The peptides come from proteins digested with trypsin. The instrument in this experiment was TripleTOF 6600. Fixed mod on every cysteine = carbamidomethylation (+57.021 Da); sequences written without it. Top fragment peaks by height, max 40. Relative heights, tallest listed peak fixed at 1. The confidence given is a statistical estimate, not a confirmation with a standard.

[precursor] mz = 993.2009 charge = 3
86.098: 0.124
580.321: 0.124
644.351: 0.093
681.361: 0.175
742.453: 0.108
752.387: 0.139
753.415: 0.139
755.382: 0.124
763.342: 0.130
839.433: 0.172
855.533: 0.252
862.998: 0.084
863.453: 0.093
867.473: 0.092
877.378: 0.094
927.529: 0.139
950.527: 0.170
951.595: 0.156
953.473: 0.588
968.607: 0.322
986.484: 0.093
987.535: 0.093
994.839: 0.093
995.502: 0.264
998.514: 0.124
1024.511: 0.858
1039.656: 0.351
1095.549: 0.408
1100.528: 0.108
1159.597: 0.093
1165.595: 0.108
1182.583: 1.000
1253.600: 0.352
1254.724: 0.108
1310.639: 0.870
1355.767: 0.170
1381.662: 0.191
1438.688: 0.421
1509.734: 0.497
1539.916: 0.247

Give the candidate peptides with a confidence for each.
TKLSNVVILATGGTIAGAGASAANSATYQAAK (secure)

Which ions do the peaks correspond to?
86.10 -> imm L/I; 681.36 -> y6; 742.45 -> b7; 752.39 -> y7; 755.38 -> y17(2+); 839.43 -> y8; 855.53 -> b8; 863.00 -> b19(2+); 951.60 -> b9-NH3; 953.47 -> y9; 968.61 -> b9; 987.54 -> p-NH3(3+); 1024.51 -> y10; 1039.66 -> b10; 1095.55 -> y11; 1159.60 -> y26-NH3(2+); 1182.58 -> y12; 1253.60 -> y13; 1254.72 -> b13; 1310.64 -> y14; 1355.77 -> b14; 1381.66 -> y15; 1438.69 -> y16; 1509.73 -> y17; 1539.92 -> b16